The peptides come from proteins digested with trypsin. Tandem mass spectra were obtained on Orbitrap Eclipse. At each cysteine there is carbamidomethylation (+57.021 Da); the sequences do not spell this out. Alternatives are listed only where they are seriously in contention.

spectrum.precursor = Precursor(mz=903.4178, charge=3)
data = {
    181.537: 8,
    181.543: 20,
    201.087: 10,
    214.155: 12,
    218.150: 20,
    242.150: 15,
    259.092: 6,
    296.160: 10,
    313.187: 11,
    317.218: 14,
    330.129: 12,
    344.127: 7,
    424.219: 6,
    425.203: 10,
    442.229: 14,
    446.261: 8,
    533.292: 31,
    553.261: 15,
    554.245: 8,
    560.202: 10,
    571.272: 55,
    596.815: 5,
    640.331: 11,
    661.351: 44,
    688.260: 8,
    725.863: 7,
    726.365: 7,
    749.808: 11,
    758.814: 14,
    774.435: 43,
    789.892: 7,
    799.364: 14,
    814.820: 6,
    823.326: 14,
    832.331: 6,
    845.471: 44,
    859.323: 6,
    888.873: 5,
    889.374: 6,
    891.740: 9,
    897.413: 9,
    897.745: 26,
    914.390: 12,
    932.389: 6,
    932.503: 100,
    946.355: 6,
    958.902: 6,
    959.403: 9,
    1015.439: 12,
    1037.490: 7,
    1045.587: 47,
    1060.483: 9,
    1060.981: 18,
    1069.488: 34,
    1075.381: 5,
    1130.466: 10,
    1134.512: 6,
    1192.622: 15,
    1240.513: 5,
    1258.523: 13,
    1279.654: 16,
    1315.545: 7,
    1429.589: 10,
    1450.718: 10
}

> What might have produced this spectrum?
QLAEEPMDTDQGNSM[Oxidation]LSAIQSEVAK, 0.99

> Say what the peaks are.
218.150: y2+
317.218: y3+
446.261: y4+
533.292: y5+
661.351: y6+
774.435: y7+
845.471: y8+
932.503: y9+
1045.587: y10+
1192.622: y11+
596.815: y11++
1279.654: y12+
640.331: y12++
1450.718: y14+
725.863: y14++
789.892: y15++
1069.488: y20++
242.150: b2+
313.187: b3+
442.229: b4+
571.272: b5+
799.364: b7+
914.390: b8+
1015.439: b9+
1130.466: b10+
1258.523: b11+
1315.545: b12+
1429.589: b13+
1037.490: y20-CH4SO++
1060.483: y20-H2O++
1060.981: y20-NH3++
296.160: b3-NH3+
424.219: b4-H2O+
425.203: b4-NH3+
553.261: b5-H2O+
554.245: b5-NH3+
1240.513: b11-H2O+
214.155: a2+
897.413: p-H2O+++
897.745: p-NH3+++
201.087: int. AE
259.092: int. EE
330.129: int. AEE
344.127: int. PMD
560.202: int. PMDTD
688.260: int. PMDTDQ
726.365: y14++ isotope

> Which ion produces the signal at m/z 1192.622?
Ion: y11+. m/z: 1192.622. Corresponds to the last 11 residues (MLSAIQSEVAK), charge 1+.

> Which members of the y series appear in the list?
y2, y3, y4, y5, y6, y7, y8, y9, y10, y11, y12, y14, y15 and y20.

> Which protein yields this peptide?
Isoform 2 of Ubiquitin carboxyl-terminal hydrolase isozyme L5 (UCHL5, Q9Y5K5-2), residues 241 to 265.